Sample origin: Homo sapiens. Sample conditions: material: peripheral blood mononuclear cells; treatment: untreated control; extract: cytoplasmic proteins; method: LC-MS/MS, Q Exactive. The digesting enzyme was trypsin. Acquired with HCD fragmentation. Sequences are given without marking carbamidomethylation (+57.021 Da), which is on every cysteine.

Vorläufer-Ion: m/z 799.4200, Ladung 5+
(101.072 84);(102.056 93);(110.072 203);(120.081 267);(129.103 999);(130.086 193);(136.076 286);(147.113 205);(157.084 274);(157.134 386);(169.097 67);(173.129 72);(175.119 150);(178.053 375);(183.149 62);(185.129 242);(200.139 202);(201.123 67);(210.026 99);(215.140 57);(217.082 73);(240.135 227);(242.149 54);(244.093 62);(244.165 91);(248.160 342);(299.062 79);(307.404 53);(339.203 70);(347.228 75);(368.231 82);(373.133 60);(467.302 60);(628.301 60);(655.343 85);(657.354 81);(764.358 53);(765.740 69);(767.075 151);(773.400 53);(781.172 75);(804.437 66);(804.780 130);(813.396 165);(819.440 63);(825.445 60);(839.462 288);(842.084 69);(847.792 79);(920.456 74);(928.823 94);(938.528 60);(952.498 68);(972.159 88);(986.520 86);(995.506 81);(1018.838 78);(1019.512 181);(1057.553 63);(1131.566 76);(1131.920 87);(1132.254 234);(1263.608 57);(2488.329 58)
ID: LASEAKPAAVAAEN[+0.9840]EEIGSHIKHRVQELGHGCAALVTK (confidence 45%) or LASEAKPAAVAAENEEIGSHIKHRVQELGHGCAALVTK at M+1 (confidence 30%) or LASEAKPAAVAAENEEIGSHIKHRVQ[+0.9840]ELGHGCAALVTK (confidence 15%)
Fragment assignments for the first candidate: 101.072: imm(Q) | 102.056: imm(E) | 110.072: imm(H) | 129.103: y1-18 | 130.086: y1-17 | 147.113: y1 | 157.134: a2 | 185.129: b2 | 240.135: int(PAA) | 242.149: int(AAV) | 244.165: a3 | 248.160: y2 | 339.203: int(PAAV) | 347.228: y3 | 368.231: int(AKPA) | 804.437: y22(3+) | 819.440: y8 | 839.462: b9 | 920.456: b19(2+) | 928.823: y25(3+) | 938.528: b10 | 995.506: y27(3+) | 1131.920: y32(3+) | 1132.254: y32(3+)+i